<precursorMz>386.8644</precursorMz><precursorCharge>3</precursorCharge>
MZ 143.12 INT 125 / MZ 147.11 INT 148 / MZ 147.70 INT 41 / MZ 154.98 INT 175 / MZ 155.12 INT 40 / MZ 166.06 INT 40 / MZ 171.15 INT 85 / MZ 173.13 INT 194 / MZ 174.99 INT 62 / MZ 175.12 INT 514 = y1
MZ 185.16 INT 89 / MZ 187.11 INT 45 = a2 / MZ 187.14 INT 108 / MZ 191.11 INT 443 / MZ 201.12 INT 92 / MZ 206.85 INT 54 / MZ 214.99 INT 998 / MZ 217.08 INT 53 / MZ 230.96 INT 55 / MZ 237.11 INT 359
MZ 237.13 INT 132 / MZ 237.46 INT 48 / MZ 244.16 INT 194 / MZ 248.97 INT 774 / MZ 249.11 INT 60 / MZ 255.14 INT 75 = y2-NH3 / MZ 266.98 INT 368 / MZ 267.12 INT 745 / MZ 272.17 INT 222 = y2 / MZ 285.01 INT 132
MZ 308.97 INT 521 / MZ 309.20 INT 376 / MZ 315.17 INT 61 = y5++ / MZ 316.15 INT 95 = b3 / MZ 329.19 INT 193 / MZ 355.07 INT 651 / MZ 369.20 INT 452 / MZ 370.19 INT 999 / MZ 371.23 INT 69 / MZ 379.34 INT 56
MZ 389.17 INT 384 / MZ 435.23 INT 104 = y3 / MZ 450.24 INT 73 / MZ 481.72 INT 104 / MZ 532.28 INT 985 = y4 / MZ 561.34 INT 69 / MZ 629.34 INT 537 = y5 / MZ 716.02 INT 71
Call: VDTVDPPYPR 0.99
Chemical formula: C52H79N13O17
Calculated mass: 1157.5717 Da
Mass error: -0.3 ppm
Matched intensity: 21%
Bond coverage: 6 of 9
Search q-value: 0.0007
Source protein: Vitronectin (VTN, P04004)
Protein positions: 454-463
Species: Homo sapiens
Precursor neutral mass: 1157.571 Da
Order taken from the database: V1-T3, V4-D5

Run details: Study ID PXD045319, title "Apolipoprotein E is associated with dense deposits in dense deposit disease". Taxonomy: Homo sapiens. Peptides were produced with trypsin as the protease.